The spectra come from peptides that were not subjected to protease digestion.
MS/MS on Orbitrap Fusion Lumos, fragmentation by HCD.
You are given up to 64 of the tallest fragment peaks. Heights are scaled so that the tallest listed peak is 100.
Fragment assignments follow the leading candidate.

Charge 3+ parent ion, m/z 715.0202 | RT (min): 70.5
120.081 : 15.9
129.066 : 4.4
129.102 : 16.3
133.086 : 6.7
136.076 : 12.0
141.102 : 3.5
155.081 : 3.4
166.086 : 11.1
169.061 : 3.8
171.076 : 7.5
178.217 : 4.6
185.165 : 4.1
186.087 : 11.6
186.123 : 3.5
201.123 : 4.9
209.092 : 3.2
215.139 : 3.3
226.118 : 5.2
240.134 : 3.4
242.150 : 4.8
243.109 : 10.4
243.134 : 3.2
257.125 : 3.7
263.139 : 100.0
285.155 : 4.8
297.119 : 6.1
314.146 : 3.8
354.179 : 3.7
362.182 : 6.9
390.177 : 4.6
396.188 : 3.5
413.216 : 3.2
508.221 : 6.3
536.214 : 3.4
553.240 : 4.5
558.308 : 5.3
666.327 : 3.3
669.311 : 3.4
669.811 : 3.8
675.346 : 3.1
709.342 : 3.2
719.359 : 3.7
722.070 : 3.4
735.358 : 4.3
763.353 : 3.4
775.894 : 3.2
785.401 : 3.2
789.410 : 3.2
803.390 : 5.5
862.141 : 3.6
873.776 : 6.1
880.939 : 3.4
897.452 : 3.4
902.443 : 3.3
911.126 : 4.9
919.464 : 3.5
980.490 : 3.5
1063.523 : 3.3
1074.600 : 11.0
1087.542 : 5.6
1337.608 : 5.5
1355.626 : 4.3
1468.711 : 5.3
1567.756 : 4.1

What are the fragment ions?
y1 166.09, y2 263.14, y6 675.35, b2 129.07, b3 243.11, b4 390.18, b5 553.24, b6 666.33, b13 1355.63, b14 1468.71, b5-NH3 536.21, b13-H2O 1337.61, b13-H2O^2 669.31, b19-H2O^2 980.49, a4 362.18, precursor-NH3^3 709.34, internal GQ 186.09, internal SI 201.12, internal QP 226.12, internal QQ 257.13, internal VGQ 285.16, internal GQQ 314.15, internal QQP 354.18, internal VGQQ 413.22, F immonium 120.08, Y immonium 136.08, b13-H2O^2+i 669.81

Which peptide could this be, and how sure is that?
AGNFYINDKSTGSIVGQQPF
Chance of being right: 99%